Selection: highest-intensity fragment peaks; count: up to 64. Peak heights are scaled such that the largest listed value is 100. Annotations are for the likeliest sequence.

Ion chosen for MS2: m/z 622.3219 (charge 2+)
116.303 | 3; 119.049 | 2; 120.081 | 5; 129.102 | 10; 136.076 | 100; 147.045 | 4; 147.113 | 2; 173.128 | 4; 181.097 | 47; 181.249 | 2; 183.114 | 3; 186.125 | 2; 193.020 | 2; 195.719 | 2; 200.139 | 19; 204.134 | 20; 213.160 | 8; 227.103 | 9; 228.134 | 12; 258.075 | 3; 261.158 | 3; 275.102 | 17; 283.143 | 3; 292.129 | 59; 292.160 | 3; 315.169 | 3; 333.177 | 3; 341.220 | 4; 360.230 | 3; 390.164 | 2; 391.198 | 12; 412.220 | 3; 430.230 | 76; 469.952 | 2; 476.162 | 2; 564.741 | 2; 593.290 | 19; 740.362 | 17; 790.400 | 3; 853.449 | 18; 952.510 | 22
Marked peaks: y1 +K 147.113, y2 +G 204.134, y3 +E 333.177, y4 +P 430.230, y5 +Y 593.290, y6 +F 740.362, y7 +I 853.449, y8 +V 952.510, b2 +YQ 292.129, b3 +V 391.198, y1-H2O 129.102, y2-H2O 186.125, y3-H2O 315.169, y4-H2O 412.220, b2-NH3 275.102, internal QV-CO 200.139, internal VI 213.160, internal PE 227.103, internal QV 228.134, internal IF 261.158, internal QVI 341.220, internal VIF 360.230, internal YPE 390.164, immonium F 120.081, immonium Y 136.076
Sequence: YQVIFYPEGK - 99%
Molecular formula: C61H86N12O16
Mass error: +0.6 ppm
Cleavages seen: 8 of 9
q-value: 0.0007
Taxon: Clostridioides difficile
Order not shown by the fragments: Y1-Q2

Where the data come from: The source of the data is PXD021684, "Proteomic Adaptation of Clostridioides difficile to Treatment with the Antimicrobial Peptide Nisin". Sample origin: Clostridioides difficile 630. Sample conditions: strain: 630Δerm; genotype: wild type; material: cells; medium: brain heart infusion; treatment: none (control, before nisin); time: 0 min; extract: membrane fraction; method: Q Exactive, top10 DDA. The proteins had been digested by trypsin. Spectra were acquired by HCD fragmentation.